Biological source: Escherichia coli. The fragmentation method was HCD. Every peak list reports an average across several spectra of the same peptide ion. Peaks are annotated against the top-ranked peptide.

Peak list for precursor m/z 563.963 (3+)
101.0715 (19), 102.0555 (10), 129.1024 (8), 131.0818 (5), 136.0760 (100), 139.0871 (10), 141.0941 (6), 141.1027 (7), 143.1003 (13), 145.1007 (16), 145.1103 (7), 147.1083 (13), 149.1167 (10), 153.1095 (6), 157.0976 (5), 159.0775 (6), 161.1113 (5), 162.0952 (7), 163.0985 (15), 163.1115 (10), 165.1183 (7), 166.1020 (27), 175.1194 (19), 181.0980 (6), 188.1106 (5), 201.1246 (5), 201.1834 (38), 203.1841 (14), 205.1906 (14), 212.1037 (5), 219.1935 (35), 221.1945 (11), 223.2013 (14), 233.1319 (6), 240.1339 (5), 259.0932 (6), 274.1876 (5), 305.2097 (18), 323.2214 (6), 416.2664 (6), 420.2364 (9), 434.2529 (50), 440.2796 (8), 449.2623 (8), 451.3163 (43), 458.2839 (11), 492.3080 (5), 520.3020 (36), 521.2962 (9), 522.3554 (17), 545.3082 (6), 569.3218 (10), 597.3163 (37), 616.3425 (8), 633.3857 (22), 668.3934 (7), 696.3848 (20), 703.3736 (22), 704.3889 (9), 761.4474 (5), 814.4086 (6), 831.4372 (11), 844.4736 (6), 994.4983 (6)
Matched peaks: 175.1194 = y1 +R; 416.2664 = y3 +QL; 545.3082 = y4 +E; 616.3425 = y5 +A; 703.3736 = y6 +S; 831.4372 = y7 +Q; 994.4983 = y8 +Y; 434.2529 = b1 +(itraq8)-E; 597.3163 = b2 +Y; 696.3848 = b3 +V; 814.4086 = y7-NH3; 569.3218 = a2; 668.3934 = a3; 101.0715 = imm. Q; 102.0555 = imm. E; 136.0760 = imm. Y; 305.2097 = whole tag; 704.3889 = y6+i
Suggested sequence: (itraq8)-EYVYQSAEQLR (99%)
Modifications: an iTRAQ 8-plex tag on the N-terminus
Elemental formula: C68[13C]7H116N19[15N]O24
Calculated mass: 1688.8677 Da
Bond coverage: 9 of 10
Source protein: Glucose-1-phosphatase (agp, P19926)
Protein's organism: Escherichia coli